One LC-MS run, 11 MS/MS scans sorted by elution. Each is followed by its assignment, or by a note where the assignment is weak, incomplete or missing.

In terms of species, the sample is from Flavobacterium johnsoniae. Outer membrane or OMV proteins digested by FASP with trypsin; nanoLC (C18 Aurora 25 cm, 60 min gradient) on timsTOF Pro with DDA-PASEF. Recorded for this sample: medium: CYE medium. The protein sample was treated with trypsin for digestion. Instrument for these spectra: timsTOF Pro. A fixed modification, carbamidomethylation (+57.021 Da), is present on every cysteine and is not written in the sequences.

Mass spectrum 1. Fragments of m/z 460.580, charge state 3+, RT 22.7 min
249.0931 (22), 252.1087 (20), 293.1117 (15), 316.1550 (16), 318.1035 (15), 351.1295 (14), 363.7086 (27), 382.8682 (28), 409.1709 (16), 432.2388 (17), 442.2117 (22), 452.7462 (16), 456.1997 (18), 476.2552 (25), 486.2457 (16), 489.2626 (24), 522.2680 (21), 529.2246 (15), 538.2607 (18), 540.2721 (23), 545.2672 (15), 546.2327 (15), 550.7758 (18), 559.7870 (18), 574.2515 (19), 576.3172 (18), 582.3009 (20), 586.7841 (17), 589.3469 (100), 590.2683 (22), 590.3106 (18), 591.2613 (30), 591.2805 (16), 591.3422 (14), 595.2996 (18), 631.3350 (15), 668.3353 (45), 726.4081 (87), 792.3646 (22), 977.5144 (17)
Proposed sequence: SLTTNHHIIMGR
Match probability: 90%
Matched peaks: 589.3469 = y5, 726.4081 = y6, 363.7086 = y6++, 432.2388 = y7++, 977.5144 = y8, 489.2626 = y8++, 590.3106 = y10++

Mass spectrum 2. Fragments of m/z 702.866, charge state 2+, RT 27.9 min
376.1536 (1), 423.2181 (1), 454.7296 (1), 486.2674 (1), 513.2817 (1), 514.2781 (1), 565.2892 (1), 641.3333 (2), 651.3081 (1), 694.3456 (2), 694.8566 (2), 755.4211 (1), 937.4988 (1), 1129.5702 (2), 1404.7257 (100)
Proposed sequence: NRIEQINNFEK
Match probability: 90%
Matched peaks: 423.2181 = y3, 651.3081 = y5, 513.2817 = b4, 641.3333 = b5, 1129.5702 = b9, 565.2892 = b9++, 694.3456 = p-NH3++, 1404.7257 = p

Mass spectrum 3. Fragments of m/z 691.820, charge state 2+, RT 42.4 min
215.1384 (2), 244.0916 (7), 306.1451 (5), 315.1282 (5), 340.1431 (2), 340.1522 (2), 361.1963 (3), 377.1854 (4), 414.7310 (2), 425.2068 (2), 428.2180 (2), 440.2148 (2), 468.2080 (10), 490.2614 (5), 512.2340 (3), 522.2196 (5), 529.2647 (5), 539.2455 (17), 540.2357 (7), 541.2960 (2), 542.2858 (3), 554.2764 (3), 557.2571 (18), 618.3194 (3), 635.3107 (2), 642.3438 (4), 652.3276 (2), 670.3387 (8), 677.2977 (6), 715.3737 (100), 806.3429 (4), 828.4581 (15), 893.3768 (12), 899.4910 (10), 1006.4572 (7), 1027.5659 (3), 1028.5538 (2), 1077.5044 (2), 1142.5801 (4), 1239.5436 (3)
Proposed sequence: AAYAISEGGSDWR
Match probability: 99%
Matched peaks: 361.1963 = y2, 677.2977 = y6, 806.3429 = y7, 893.3768 = y8, 1006.4572 = y9, 1077.5044 = y10, 539.2455 = y10++, 306.1451 = b3, 377.1854 = b4, 490.2614 = b5, 244.0916 = internal EGG

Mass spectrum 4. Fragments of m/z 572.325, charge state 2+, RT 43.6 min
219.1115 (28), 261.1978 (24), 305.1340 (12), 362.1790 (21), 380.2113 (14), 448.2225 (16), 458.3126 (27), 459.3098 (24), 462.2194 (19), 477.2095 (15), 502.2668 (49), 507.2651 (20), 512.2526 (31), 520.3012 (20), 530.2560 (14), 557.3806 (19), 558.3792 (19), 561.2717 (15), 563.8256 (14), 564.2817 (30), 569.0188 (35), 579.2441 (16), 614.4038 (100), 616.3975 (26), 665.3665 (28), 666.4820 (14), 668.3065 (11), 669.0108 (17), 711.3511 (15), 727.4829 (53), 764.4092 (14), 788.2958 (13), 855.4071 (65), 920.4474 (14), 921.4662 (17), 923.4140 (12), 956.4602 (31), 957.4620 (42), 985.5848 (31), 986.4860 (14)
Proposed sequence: TGGSNIGVAIVR
Match probability: 90%
Matched peaks: 458.3126 = y4, 557.3806 = y5, 614.4038 = y6, 727.4829 = y7, 985.5848 = y10, 530.2560 = b6, 512.2526 = b6-H2O, 502.2668 = a6, 563.8256 = p-NH3++

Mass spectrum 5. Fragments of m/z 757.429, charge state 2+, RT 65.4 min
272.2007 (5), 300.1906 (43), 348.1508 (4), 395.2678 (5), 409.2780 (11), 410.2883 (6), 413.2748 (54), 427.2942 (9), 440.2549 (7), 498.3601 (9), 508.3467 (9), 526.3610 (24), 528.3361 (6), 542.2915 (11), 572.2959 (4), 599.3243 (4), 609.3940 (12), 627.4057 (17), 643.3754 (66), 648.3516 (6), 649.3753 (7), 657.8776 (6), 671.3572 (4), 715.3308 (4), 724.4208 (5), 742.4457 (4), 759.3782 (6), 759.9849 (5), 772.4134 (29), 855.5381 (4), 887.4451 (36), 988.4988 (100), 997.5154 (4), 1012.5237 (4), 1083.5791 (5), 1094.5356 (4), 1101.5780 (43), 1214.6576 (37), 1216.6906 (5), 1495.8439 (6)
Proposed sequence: TVVLLTDEPSLAAGK
Match probability: 90%
Matched peaks: 643.3754 = y7, 772.4134 = y8, 887.4451 = y9, 988.4988 = y10, 1101.5780 = y11, 1214.6576 = y12, 300.1906 = b3, 413.2748 = b4, 526.3610 = b5, 627.4057 = b6, 542.2915 = y11-H2O++, 599.3243 = y12-NH3++, 395.2678 = b4-H2O, 508.3467 = b5-H2O, 609.3940 = b6-H2O, 724.4208 = b7-H2O, 498.3601 = a5

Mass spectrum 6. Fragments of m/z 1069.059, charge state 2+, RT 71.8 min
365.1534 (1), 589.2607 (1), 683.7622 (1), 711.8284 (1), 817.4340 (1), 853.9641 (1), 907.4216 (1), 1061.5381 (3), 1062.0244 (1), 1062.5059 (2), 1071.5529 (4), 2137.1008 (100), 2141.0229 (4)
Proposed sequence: FDGIVSTITSNGKEIIEEGK
Match probability: 60%
Matched peaks: 817.4340 = y7, 2137.1008 = p

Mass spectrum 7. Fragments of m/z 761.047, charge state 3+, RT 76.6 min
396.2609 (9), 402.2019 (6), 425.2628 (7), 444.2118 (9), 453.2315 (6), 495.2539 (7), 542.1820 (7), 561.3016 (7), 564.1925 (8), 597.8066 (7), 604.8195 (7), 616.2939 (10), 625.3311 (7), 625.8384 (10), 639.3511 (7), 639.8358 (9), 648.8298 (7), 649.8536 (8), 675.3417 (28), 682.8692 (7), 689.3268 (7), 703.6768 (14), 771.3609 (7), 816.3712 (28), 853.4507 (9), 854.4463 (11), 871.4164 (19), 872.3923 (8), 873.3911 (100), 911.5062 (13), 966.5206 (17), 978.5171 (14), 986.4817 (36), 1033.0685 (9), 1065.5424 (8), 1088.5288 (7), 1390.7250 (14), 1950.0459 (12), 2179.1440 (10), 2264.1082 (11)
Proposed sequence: VGPAVSQDVLNNTIGEAYFMR
Match probability: 90%
Matched peaks: 453.2315 = y3, 616.2939 = y4, 816.3712 = y6, 873.3911 = y7, 986.4817 = y8, 639.3511 = b7, 853.4507 = b9, 966.5206 = b10, 1390.7250 = b14-H2O

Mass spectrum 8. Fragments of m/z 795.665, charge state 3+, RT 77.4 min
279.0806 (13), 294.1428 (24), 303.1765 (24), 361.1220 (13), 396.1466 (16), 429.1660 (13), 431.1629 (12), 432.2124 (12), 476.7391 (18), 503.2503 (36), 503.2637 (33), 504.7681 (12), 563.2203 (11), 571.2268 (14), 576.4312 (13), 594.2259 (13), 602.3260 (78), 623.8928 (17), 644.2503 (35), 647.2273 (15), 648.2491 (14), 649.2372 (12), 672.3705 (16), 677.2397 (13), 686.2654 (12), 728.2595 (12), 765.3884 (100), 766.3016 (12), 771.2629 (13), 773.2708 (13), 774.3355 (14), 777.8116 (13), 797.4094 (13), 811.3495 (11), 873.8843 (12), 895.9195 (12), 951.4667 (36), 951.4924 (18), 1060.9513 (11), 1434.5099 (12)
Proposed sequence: AENDYATEDFMM[Oxidation]WYVAEQR
Match probability: 60%
Could also be: AENDYATEDFM[Oxidation]MWYVAEQR - 30%
Matched peaks (best match): 303.1765 = y2, 432.2124 = y3, 503.2637 = y4, 602.3260 = y5, 765.3884 = y6, 951.4667 = y7, 1434.5099 = b12, 647.2273 = b6-NH3, 774.3355 = p-CH4SO+++

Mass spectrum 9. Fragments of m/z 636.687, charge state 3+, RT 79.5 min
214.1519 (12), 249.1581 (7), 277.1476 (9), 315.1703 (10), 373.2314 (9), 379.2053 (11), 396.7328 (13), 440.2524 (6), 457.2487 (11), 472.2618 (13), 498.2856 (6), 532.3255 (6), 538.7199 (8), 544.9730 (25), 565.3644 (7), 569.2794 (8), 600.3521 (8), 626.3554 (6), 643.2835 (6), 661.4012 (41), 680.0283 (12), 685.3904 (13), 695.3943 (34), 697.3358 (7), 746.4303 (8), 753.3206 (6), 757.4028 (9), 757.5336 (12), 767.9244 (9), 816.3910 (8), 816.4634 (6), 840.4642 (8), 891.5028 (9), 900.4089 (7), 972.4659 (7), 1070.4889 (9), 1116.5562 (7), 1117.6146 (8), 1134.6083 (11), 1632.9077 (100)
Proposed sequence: YLPFGPVKDVMPYLIR
Match probability: 90%
Matched peaks: 661.4012 = y5, 396.7328 = y6++, 891.5028 = y7, 767.9244 = y13++, 816.4634 = y14++, 1117.6146 = y9-NH3, 685.3904 = y12-H2O++, 249.1581 = a2, 440.2524 = internal PVKD

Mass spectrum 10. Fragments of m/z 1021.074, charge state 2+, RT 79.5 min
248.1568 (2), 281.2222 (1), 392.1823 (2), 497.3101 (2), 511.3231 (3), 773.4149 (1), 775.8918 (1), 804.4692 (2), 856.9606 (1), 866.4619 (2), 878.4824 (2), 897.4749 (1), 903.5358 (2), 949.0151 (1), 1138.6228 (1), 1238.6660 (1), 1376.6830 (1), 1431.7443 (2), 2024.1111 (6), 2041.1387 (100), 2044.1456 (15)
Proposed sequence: VLVQGIGHVGETLVDYLTK
Match probability: 90%
Matched peaks: 248.1568 = y2, 1431.7443 = y13, 497.3101 = b5, 804.4692 = b8, 903.5358 = b9

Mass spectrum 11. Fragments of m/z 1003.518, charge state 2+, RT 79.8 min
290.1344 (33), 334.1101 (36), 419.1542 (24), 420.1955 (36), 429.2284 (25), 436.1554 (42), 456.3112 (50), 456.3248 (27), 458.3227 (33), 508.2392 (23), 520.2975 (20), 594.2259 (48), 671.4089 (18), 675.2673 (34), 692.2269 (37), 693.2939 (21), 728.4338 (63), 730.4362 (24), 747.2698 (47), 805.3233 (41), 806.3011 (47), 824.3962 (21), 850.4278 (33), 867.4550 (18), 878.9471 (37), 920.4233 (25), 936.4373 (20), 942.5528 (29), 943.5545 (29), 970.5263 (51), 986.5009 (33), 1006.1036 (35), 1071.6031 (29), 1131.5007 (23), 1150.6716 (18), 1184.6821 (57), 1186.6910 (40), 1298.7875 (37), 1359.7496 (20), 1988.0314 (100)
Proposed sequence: MDFSNNILETIGNTPLVK
Match probability: 90%
Matched peaks: 456.3248 = y4, 671.4089 = y6, 728.4338 = y7, 942.5528 = y9, 1071.6031 = y10, 1184.6821 = y11, 692.2269 = b6-NH3, 805.3233 = b7-NH3, 943.5545 = y9 iso1